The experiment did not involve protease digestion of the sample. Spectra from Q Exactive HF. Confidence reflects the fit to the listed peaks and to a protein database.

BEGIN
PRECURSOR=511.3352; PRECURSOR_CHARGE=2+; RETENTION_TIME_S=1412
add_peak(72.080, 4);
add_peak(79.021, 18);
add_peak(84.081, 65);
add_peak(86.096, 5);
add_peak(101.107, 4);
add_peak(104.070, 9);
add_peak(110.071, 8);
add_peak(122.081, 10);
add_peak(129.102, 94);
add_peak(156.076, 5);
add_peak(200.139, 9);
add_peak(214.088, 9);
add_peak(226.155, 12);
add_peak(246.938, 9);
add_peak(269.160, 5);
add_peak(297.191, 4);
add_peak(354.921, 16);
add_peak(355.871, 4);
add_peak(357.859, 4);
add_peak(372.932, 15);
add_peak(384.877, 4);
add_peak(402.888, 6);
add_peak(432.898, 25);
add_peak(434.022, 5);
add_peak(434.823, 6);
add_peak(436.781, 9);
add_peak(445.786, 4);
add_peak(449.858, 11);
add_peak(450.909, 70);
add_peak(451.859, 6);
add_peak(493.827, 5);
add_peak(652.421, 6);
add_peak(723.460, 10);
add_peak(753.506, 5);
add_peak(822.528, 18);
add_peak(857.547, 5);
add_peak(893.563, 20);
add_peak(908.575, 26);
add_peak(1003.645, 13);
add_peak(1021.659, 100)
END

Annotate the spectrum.
1021.659 [precursor], 84.081 [immonium K-NH3], 893.563 [y8], 822.528 [y7], 226.155 [b5-H2O²⁺], 723.460 [y6], 436.781 [b8-H2O²⁺], 200.139 [b2], 110.071 [immonium H], 652.421 [y5], 753.506 [b7], 269.160 [y2], 86.096 [immonium L/I], 445.786 [b8²⁺], 101.107 [a1], 72.080 [immonium V]

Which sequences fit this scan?
KAVAVRKHL - firm

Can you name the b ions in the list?
b2, b7 and b8.

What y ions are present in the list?
y2, y5, y6, y7 and y8.

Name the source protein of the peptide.
Small ribosomal subunit protein uS15 (RPS13, P62277, Homo sapiens), residues 94 to 102.